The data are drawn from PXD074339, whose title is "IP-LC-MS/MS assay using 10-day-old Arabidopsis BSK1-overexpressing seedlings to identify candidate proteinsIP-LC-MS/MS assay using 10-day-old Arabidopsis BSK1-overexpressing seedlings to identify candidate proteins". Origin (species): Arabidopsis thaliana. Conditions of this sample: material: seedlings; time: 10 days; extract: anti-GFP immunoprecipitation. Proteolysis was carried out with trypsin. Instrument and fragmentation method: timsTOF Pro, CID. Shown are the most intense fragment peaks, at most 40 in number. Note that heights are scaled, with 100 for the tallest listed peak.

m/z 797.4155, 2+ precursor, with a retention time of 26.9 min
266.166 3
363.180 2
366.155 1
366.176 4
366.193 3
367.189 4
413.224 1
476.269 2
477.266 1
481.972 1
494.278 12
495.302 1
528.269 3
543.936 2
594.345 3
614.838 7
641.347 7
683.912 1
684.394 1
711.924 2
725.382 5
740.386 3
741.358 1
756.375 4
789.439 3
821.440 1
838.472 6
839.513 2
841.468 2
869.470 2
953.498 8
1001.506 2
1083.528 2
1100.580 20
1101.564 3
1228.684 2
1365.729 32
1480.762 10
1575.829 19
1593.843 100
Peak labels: 594.35 is y4; 725.38 is y5 +M; 838.47 is y6 +L; 953.50 is y7 +D; 1100.58 is y8 +F; 614.84 is y9^2 +K; 1365.73 is y10 +H; 1480.76 is y11 +D; 366.18 is b3 +IDH; 494.28 is b4 +K; 641.35 is b5 +F; 756.38 is b6 +D; 869.47 is b7 +L; 821.44 is y6-NH3; 1083.53 is y8-NH3; 476.27 is b4-H2O; 841.47 is a7; 1593.84 is precursor; 366.16 is internal MYA
Proposed peptide: IDHKFDLMYAK(cam)R (70%)
Measured neutral mass: 1592.816 Da